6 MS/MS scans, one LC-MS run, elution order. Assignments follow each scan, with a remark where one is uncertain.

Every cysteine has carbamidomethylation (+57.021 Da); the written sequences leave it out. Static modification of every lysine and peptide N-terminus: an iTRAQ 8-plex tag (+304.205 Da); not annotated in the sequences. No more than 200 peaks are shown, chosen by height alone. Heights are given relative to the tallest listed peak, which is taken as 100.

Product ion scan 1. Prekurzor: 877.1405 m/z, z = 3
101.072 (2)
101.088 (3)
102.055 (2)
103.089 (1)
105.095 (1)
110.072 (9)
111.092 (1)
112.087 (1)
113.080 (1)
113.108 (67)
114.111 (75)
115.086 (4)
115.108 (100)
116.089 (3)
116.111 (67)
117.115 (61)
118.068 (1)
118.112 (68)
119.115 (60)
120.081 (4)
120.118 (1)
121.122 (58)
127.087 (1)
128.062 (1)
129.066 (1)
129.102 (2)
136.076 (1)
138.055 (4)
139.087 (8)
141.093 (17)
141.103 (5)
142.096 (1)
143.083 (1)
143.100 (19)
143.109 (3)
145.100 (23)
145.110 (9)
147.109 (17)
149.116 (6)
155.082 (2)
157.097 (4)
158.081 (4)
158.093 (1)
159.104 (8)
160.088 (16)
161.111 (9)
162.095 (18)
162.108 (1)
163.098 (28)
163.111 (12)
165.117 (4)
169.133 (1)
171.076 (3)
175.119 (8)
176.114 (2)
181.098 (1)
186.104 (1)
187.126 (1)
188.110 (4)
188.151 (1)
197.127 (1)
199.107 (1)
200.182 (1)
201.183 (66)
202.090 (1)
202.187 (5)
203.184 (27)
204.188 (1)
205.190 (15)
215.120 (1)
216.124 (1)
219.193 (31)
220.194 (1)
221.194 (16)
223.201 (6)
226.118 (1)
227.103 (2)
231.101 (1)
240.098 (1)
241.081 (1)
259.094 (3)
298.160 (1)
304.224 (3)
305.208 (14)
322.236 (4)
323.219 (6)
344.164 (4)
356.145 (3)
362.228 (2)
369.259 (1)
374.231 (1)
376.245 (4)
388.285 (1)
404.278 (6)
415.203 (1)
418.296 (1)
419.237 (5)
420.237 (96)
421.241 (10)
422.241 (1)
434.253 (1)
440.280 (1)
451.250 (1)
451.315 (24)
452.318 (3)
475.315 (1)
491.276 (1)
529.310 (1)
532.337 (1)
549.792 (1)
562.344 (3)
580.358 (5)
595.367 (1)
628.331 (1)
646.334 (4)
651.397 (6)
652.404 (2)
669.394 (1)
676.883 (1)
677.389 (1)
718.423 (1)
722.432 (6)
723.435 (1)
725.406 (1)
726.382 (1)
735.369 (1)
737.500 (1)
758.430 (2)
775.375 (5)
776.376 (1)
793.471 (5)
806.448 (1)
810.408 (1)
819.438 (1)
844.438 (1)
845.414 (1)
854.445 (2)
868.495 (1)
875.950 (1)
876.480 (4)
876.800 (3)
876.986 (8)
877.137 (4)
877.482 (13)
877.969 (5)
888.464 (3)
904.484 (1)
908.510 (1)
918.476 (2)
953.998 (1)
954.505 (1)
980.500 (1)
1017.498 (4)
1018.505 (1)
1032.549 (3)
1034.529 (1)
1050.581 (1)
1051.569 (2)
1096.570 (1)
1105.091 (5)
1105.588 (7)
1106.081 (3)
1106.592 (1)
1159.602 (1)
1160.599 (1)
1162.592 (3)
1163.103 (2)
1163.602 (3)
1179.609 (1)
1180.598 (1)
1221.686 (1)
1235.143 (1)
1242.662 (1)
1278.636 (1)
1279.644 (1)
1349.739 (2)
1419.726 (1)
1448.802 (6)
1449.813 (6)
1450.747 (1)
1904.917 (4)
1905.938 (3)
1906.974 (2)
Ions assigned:
451.315	y1 +K
580.358	y2 +E
651.397	y3 +A
722.432	y4 +A
793.471	y5 +A
1050.581	y7 +EQ
1179.609	y8 +E
806.448	y9++ +K
1105.091	y14++
420.237	b1 +D
646.334	b3 +PE
775.375	b4 +E
888.464	b5 +I
1017.498	b6 +E
1449.813	b7 +K
725.406	b7++
854.445	b9++ +EE
918.476	b10++ +Q
1906.974	b11 +A
953.998	b11++
562.344	y2-H2O
1032.549	y7-H2O
1162.592	y8-NH3
1096.570	y14-NH3++
628.331	b3-H2O
980.500	b12-H2O++
876.800	p+++
356.145	internal-PEE
101.072	imm(Q)
102.055	imm(E)
113.108	reporter ion
114.111	reporter ion
115.108	reporter ion
116.111	reporter ion
117.115	reporter ion
118.112	reporter ion
119.115	reporter ion
120.118	reporter ion
121.122	reporter ion
421.241	b1 iso1
422.241	b1 iso2
452.318	y1 iso1
652.404	y3 iso1
723.435	y4 iso1
776.376	b4 iso1
877.137	p+++ iso1
954.505	b11++ iso1
1018.505	b6 iso1
1105.588	y14++ iso1
1106.081	y14++ iso2
1106.592	y14++ iso3
1163.602	y8-NH3 iso1
Proposed sequence: DPEEIEKEEQAAAEK selected as M+1
Assignment confidence: 0.99
Next best: nothing close
Precursor neutral mass: 2628.400 Da (M+1 peak)
Residues whose order the peaks leave open: P2-E3

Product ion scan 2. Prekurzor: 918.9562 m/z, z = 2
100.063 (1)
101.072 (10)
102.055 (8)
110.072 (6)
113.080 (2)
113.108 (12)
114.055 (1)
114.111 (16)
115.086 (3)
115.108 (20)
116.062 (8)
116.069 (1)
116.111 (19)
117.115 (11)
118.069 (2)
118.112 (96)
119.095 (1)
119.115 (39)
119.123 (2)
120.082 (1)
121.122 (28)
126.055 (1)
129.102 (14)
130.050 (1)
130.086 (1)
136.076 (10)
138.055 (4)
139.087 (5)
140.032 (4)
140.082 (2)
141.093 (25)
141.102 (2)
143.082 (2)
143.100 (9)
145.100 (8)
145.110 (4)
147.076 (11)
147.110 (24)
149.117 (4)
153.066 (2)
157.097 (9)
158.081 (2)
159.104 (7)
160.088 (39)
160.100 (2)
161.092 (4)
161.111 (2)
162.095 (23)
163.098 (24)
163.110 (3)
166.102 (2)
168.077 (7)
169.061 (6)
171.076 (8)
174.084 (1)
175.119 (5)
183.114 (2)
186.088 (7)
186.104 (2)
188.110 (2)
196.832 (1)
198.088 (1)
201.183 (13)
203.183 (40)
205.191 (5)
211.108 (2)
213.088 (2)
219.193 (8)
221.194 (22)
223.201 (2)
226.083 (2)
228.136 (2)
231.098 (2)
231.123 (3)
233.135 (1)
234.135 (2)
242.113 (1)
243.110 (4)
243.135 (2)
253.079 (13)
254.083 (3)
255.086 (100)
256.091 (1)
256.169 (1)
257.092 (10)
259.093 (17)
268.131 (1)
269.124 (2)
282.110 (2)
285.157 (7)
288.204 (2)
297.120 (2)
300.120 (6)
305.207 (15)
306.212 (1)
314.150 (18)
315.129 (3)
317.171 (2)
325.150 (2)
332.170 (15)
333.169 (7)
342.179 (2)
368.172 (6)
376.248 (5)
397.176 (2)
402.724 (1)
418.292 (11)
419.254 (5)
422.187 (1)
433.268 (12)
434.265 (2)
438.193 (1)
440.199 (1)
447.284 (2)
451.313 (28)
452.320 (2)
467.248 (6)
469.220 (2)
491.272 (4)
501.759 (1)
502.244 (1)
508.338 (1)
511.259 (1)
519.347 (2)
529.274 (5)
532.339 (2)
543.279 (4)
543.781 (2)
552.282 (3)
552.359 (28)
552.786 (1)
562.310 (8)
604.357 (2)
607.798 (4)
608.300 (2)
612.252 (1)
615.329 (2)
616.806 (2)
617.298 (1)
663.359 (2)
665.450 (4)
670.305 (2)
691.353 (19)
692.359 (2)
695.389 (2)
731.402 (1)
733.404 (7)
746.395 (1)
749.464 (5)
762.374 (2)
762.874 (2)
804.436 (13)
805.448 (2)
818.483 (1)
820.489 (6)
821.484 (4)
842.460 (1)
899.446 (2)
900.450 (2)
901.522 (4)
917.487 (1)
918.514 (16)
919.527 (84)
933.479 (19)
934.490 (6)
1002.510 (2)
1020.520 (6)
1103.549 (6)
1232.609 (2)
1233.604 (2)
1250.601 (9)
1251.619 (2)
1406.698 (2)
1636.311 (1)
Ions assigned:
147.076	y2 +GA
433.268	b1 +Q
562.310	b2 +E
691.353	b3 +E
804.436	b4 +L
933.479	b5 +E
1020.520	b6 +S
1250.601	b8 +TE
1406.698	b10 +VG
186.088	y3-H2O
315.129	y4-NH3
1002.510	b6-H2O
1103.549	b7-H2O
1232.609	b8-H2O
663.359	a3
101.072	imm(Q)
102.055	imm(E)
113.108	reporter ion
114.111	reporter ion
115.108	reporter ion
116.111	reporter ion
117.115	reporter ion
118.112	reporter ion
119.115	reporter ion
121.122	reporter ion
692.359	b3 iso1
934.490	b5 iso1
1233.604	b8-H2O iso1
Proposed sequence: QEELESTEVGVQGGA
Assignment confidence: 0.90
Next best: nothing close
Species: Homo sapiens
Precursor neutral mass: 1835.898 Da
Residues whose order the peaks leave open: T7-E8, V9-G10, V11-G13, G14-A15

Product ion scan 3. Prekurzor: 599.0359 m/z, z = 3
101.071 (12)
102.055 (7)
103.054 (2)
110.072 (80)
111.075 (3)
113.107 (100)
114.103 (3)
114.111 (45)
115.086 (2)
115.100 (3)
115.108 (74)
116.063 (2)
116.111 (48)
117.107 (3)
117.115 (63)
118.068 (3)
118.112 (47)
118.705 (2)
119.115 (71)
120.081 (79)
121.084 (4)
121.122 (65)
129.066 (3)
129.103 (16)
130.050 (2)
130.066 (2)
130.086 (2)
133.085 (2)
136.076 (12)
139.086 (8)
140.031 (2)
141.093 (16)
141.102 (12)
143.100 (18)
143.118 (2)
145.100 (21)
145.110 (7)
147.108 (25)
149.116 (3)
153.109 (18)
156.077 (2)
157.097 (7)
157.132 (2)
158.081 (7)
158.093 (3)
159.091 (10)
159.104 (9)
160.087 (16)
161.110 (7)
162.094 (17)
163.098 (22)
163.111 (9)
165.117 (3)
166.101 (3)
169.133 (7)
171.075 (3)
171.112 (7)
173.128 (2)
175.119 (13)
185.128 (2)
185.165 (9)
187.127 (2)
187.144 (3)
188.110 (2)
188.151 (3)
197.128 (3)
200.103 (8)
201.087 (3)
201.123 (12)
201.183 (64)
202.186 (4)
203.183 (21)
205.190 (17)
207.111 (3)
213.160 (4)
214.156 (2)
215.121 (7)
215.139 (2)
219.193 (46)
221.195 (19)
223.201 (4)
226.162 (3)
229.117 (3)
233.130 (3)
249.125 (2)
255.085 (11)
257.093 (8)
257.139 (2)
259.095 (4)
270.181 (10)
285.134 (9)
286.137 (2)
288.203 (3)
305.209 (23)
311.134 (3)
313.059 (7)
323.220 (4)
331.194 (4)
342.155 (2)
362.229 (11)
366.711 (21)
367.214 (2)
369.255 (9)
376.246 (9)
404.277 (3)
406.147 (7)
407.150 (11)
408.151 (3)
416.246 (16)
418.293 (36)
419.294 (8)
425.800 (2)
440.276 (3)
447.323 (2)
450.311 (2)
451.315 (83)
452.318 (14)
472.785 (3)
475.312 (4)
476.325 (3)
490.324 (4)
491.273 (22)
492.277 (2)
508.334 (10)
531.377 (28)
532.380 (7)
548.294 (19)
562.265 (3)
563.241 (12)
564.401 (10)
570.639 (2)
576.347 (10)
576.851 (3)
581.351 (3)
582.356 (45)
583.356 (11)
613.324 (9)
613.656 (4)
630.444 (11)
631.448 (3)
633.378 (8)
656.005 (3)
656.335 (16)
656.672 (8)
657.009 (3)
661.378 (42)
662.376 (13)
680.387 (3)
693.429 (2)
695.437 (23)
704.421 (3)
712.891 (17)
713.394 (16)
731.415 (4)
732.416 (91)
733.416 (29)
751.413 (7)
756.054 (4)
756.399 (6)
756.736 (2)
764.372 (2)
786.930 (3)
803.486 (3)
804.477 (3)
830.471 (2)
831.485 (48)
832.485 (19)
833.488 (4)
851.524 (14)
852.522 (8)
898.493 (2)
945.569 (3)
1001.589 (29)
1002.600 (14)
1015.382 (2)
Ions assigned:
451.315	y1 +K
226.162	y1++
582.356	y2 +M
695.437	y3 +L
851.524	y5 +GV
376.246	b1 +A
491.273	b2 +D
548.294	b3 +G
661.378	b4 +L
732.416	b5 +A
831.485	b6 +V
1001.589	b8 +IG
633.378	a4
704.421	a5
803.486	a6
270.181	internal-VIG
286.137	internal-DGL
305.209	cleaved tag
113.107	reporter ion
114.103	reporter ion
114.111	reporter ion
115.108	reporter ion
116.111	reporter ion
117.107	reporter ion
117.115	reporter ion
118.112	reporter ion
119.115	reporter ion
121.122	reporter ion
452.318	y1 iso1
492.277	b2 iso1
583.356	y2 iso1
662.376	b4 iso1
733.416	b5 iso1
832.485	b6 iso1
833.488	b6 iso2
852.522	y5 iso1
1002.600	b8 iso1
Proposed sequence: ADGLAVIGVLMK
Assignment confidence: 0.99
Next best: nothing close
Species: Homo sapiens
Precursor neutral mass: 1794.086 Da
Residues whose order the peaks leave open: none

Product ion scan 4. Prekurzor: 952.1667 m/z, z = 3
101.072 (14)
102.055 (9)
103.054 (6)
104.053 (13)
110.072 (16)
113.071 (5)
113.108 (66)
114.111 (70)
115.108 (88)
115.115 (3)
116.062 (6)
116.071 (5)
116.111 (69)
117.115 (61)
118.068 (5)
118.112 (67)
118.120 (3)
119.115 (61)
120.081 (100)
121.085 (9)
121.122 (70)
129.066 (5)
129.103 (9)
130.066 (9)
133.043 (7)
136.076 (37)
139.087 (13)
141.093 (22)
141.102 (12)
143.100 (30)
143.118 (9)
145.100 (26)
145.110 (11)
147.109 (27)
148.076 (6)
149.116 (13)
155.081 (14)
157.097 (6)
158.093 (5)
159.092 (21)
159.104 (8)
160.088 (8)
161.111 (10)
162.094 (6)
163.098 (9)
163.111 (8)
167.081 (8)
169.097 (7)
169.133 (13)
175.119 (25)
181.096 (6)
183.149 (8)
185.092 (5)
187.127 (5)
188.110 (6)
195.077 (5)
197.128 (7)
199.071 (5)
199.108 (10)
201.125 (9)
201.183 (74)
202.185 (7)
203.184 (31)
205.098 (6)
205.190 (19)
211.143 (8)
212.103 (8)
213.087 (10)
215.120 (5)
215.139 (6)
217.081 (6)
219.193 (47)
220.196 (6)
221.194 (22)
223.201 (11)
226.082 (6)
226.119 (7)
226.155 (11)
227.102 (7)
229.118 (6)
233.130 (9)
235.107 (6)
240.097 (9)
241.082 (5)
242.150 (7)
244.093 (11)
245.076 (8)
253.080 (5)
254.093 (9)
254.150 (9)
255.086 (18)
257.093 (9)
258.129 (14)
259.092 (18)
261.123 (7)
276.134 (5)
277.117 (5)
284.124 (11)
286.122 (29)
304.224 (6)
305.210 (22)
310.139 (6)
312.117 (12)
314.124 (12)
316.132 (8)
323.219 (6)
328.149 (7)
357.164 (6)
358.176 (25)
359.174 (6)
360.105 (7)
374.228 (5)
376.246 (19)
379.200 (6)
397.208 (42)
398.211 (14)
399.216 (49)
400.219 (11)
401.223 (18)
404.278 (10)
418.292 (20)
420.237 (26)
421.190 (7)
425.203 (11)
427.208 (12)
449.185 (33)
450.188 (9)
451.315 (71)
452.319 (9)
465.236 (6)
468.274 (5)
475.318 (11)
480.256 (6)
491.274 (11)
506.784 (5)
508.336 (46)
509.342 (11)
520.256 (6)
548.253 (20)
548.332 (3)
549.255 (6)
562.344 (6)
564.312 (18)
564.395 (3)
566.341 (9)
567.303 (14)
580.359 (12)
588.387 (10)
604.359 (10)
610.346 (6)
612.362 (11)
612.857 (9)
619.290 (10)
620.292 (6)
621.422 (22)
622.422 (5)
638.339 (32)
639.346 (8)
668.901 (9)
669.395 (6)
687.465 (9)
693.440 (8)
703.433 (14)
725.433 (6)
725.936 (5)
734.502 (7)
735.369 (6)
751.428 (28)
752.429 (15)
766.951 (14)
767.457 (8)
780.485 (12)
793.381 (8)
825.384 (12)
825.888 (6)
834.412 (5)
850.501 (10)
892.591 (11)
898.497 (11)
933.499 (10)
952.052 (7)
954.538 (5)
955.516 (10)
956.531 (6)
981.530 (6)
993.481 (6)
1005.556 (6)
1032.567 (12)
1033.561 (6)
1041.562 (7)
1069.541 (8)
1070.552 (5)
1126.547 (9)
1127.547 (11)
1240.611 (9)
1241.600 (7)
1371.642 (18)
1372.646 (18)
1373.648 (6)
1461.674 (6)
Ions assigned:
451.315	y1 +K
508.336	y2 +G
621.422	y3 +L
734.502	y4 +L
420.237	b1 +D
567.303	b2 +F
638.339	b3 +A
751.428	b4 +I
898.497	b5 +F
955.516	b6 +G
1461.674	b10
566.341	y8-H2O++
610.346	a3
101.072	imm(Q)
102.055	imm(E)
305.210	cleaved tag
113.108	reporter ion
114.111	reporter ion
115.108	reporter ion
115.115	reporter ion
116.111	reporter ion
117.115	reporter ion
118.112	reporter ion
118.120	reporter ion
119.115	reporter ion
121.122	reporter ion
452.319	y1 iso1
509.342	y2 iso1
622.422	y3 iso1
639.346	b3 iso1
752.429	b4 iso1
Proposed sequence: DFAIFGFDEDLQQEGTLLGK selected as M+3
Assignment confidence: 0.50
Next best: DFAIFGFDEDLQ[Deamidated]QEGTLLGK selected as M+2 (0.30); DFAIFGFDEDLQQ[Deamidated]EGTLLGK selected as M+2 (0.15)
A deamidated peptide is hard to tell from a heavier isotope of the unmodified one.
Species: Homo sapiens
Precursor neutral mass: 2853.478 Da (M+3 peak)

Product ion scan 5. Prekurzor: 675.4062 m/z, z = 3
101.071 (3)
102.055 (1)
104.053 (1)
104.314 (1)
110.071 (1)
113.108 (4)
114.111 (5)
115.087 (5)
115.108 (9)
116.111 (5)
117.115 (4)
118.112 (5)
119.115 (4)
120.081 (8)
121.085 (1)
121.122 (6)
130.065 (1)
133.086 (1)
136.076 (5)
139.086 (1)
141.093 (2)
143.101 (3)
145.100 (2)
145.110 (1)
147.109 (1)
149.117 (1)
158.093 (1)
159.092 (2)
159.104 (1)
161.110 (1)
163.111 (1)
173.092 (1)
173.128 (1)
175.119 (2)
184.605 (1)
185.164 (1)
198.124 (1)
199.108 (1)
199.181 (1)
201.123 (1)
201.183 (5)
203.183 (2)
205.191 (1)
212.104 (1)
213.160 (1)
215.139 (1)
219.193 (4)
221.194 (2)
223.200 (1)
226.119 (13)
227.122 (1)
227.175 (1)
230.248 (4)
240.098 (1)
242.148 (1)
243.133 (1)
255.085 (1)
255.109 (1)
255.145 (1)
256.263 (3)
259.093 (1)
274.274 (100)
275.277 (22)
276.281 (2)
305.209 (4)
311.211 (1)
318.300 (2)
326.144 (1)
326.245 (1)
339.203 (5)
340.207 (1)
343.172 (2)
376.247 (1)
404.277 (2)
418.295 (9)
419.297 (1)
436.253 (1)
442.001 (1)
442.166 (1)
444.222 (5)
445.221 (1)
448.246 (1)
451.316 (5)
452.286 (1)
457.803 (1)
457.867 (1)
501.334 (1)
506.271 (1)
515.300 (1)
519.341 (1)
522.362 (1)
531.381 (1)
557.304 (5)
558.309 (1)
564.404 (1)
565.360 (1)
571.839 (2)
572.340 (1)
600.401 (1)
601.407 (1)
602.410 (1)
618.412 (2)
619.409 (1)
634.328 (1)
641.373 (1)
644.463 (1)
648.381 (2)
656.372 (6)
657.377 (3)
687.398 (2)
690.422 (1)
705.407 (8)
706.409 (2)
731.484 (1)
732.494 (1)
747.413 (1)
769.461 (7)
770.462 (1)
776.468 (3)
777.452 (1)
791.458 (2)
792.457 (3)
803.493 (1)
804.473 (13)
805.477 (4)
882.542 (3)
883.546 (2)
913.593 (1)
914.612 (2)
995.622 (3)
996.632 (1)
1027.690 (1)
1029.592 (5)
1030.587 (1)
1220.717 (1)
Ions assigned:
175.119	y1 +R
343.172	y3 +AD[Dehydrated]
444.222	y4 +T
557.304	y5 +L
656.372	y6 +V
769.461	y7 +I
882.542	y8 +L
995.622	y9 +L
1220.717	y11 +PQ
418.295	b1 +I
519.341	b2 +T
648.381	b3 +E
705.407	b4 +G
804.473	b5 +V
1029.592	b7 +PQ
158.093	y1-NH3
255.109	y2-NH3
326.144	y3-NH3
501.334	b2-H2O
687.398	b4-H2O
326.245	internal-LIV
339.203	internal-PQL
452.286	internal-PQLL
101.071	imm(Q)
102.055	imm(E)
113.108	reporter ion
114.111	reporter ion
115.108	reporter ion
116.111	reporter ion
117.115	reporter ion
118.112	reporter ion
119.115	reporter ion
121.122	reporter ion
340.207	internal-PQL iso1
419.297	b1 iso1
445.221	y4 iso1
558.309	y5 iso1
657.377	y6 iso1
706.409	b4 iso1
770.462	y7 iso1
805.477	b5 iso1
883.546	y8 iso1
996.632	y9 iso1
1030.587	b7 iso1
Proposed sequence: ITEGVPQLLIVLTAD[Dehydrated]R
Assignment confidence: 0.85
Next best: something else (0.15)
Species: Homo sapiens
Precursor neutral mass: 2023.197 Da
Residues whose order the peaks leave open: P6-Q7, A14-D15

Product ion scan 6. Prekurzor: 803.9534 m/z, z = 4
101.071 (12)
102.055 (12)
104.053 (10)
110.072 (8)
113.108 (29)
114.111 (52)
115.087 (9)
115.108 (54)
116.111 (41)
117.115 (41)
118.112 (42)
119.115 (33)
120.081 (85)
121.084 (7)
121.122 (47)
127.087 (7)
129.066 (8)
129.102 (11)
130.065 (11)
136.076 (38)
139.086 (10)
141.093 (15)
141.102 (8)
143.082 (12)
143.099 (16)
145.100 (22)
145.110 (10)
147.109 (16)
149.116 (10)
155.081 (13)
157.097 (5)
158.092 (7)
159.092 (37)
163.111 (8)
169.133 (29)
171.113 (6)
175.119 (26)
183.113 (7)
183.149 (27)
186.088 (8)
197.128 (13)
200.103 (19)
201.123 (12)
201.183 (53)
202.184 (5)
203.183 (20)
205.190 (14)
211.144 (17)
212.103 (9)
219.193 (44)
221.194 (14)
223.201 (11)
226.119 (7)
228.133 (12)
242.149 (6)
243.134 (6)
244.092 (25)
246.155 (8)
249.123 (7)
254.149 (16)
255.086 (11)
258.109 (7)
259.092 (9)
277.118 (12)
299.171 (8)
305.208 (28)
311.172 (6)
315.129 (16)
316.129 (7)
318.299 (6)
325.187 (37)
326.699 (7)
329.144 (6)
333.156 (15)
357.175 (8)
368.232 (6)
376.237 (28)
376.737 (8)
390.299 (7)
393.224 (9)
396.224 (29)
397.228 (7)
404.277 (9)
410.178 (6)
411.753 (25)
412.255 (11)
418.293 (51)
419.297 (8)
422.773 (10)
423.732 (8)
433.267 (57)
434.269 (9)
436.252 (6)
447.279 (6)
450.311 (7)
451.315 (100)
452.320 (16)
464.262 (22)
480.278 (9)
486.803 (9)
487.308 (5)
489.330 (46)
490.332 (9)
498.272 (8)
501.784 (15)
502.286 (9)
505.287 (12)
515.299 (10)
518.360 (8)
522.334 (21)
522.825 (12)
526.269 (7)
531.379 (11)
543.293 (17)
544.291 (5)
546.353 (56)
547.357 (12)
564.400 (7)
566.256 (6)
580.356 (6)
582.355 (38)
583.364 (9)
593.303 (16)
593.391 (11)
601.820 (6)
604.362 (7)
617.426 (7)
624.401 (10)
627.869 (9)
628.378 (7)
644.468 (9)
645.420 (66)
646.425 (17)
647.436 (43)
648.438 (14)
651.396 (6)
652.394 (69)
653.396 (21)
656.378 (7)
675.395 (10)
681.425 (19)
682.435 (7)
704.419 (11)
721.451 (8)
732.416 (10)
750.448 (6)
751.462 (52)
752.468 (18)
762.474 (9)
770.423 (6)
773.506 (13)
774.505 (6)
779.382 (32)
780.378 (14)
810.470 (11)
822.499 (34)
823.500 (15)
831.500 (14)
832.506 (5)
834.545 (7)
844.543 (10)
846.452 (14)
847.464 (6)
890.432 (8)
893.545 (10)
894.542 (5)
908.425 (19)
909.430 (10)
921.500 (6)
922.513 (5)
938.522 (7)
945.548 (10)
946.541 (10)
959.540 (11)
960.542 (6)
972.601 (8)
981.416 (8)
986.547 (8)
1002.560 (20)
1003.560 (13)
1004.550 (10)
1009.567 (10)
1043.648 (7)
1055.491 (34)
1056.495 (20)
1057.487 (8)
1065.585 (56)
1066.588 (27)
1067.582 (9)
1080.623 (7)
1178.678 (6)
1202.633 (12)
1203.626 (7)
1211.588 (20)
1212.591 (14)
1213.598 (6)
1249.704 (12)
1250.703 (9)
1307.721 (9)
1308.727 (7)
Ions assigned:
451.315	y1 +K
582.355	y2 +M
681.425	y3 +V
810.470	y4 +E
938.522	y5 +Q
1009.567	y6 +A
505.287	y6++
1307.721	y10
418.293	b1 +L
489.330	b2 +A
652.394	b3 +Y
751.462	b4 +V
822.499	b5 +A
893.545	b6 +A
1065.585	b8 +GD
1178.678	b9 +L
1249.704	b10 +A
921.500	y5-NH3
390.299	a1
624.401	a3
200.103	internal-AAG
228.133	internal-IGG
242.149	internal-VAA
244.092	internal-AGD
299.171	internal-INA
315.129	internal-AAGD
325.187	internal-PIN
329.144	internal-AQE
333.156	internal-NAF
357.175	internal-QEV
396.224	internal-APIN
543.293	internal-PINAF
656.378	internal-PINAFI
101.071	imm(Q)
102.055	imm(E)
104.053	imm(M)
136.076	imm(Y)
113.108	reporter ion
114.111	reporter ion
115.108	reporter ion
116.111	reporter ion
117.115	reporter ion
118.112	reporter ion
119.115	reporter ion
121.122	reporter ion
316.129	internal-AAGD iso1
397.228	internal-APIN iso1
419.297	b1 iso1
452.320	y1 iso1
490.332	b2 iso1
653.396	b3 iso1
752.468	b4 iso1
823.500	b5 iso1
894.542	b6 iso1
1066.588	b8 iso1
1067.582	b8 iso2
1250.703	b10 iso1
1308.727	y10 iso1
Proposed sequence: LAYVAAGDLAPINAFIGGLAAQEVMK selected as M+1
Assignment confidence: 0.90
Next best: LAYVAAGDLAPIN[Deamidated]AFIGGLAAQEVMK (0.10)
A deamidated peptide is hard to tell from a heavier isotope of the unmodified one.
Species: Homo sapiens
Precursor neutral mass: 3211.784 Da (M+1 peak)
Residues whose order the peaks leave open: G7-D8, P11-I16, G17-A20

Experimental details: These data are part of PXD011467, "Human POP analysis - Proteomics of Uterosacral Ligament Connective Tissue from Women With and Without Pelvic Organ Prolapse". The sample was sourced from Homo sapiens. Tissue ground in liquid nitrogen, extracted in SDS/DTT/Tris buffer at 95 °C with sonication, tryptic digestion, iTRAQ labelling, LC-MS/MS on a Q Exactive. Sample conditions: material: uterosacral ligament connective tissue. The proteins had been digested by trypsin. Measurements were performed with Q Exactive as the instrument.